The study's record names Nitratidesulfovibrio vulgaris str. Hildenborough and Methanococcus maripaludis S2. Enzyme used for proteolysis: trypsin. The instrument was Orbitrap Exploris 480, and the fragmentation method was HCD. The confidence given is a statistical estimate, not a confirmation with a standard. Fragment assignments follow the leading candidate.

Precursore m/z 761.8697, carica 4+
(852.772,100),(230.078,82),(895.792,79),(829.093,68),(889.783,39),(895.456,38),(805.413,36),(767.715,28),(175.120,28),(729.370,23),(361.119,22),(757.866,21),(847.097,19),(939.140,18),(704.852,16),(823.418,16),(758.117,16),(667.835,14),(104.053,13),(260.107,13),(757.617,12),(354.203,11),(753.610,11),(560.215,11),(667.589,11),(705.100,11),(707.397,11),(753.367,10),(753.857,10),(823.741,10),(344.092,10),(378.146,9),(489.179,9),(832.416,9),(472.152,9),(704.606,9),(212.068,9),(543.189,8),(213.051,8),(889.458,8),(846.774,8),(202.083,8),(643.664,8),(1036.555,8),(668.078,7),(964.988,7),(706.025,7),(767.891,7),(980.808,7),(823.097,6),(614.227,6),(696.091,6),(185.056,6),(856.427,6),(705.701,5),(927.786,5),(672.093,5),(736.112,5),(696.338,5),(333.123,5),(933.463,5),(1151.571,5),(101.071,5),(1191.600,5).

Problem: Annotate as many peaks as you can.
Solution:
175.12  y1
707.40  y6
354.20  y6²⁺
767.89  y13²⁺
832.42  y14²⁺
964.99  y16²⁺
643.66  y16³⁺
729.37  y18³⁺
767.72  y19³⁺
805.41  y20³⁺
829.09  y21³⁺
852.77  y22³⁺
895.46  y23³⁺
939.14  y24³⁺
704.61  y24⁴⁺
230.08  b2
361.12  b3
489.18  b4
560.22  b5
823.42  y14-H2O²⁺
212.07  b2-H2O
213.05  b2-NH3
344.09  b3-NH3
472.15  b4-NH3
543.19  b5-NH3
614.23  b6-NH3
202.08  a2
333.12  a3
757.62  prec-NH3⁴⁺
260.11  internal MQ
101.07  Q immonium
104.05  M immonium
704.85  y24⁴⁺ isotope
705.10  y24⁴⁺ 2nd isotope
757.87  prec-NH3⁴⁺ isotope
758.12  prec-NH3⁴⁺ 2nd isotope
895.79  y23³⁺ isotope

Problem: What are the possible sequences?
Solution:
- DNMQAAIDAWHKEHQGRPHDAAAYRR: 0.99